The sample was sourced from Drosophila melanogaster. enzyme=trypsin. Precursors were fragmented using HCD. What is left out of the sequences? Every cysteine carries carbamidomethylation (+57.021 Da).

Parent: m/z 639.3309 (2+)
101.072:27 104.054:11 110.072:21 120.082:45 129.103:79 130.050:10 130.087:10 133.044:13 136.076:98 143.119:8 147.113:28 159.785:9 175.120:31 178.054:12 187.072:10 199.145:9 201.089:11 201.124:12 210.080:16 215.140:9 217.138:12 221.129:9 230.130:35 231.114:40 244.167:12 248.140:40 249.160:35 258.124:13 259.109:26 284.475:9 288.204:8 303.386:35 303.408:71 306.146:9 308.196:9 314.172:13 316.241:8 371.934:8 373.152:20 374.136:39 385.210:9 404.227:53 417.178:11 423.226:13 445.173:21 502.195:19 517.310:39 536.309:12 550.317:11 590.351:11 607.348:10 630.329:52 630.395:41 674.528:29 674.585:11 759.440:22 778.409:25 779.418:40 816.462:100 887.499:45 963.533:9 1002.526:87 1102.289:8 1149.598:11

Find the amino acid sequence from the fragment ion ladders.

Precursor m/z 639.3309, charge 2+, neutral mass 1276.647 Da.

The y series goes from the C-terminus, and its starting value is water plus a proton (19.018):
y1 175.120: +156.102 = R
y3 404.227: +229.107 = tentatively Q + T, order unknown
y4 517.310: +113.083 = L/I
y5 630.395: +113.085 = L/I
y6 759.440: +129.045 = E
y7 816.462: +57.022 = G
y8 887.499: +71.037 = A
y9 1002.526: +115.027 = D
y10 1149.598: +147.072 = F
Subtract the last y ion from the whole peptide (MH+): 128.06 = Q

These steps get as far as QFDAGELL{229.107}R, leaving the gaps open. L = Leu or Ile.

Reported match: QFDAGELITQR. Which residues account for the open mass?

The gap of 229.107 is TQ, calculated 229.106.
The peptide's calculated mass is 1276.641 Da.

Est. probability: 99%
Labelled peaks: 101.072 -> a1; 120.082 -> imm F; 175.120 -> y1; 187.072 -> internal DA; 215.140 -> internal IT; 248.140 -> a2; 258.124 -> b2-H2O; 259.109 -> b2-NH3; 373.152 -> b3-H2O; 374.136 -> b3-NH3; 404.227 -> y3; 445.173 -> b4-NH3; 502.195 -> b5-NH3; 517.310 -> y4; 630.329 -> parent-H2O 2+; 630.395 -> y5; 759.440 -> y6; 816.462 -> y7; 887.499 -> y8; 1002.526 -> y9; 1149.598 -> y10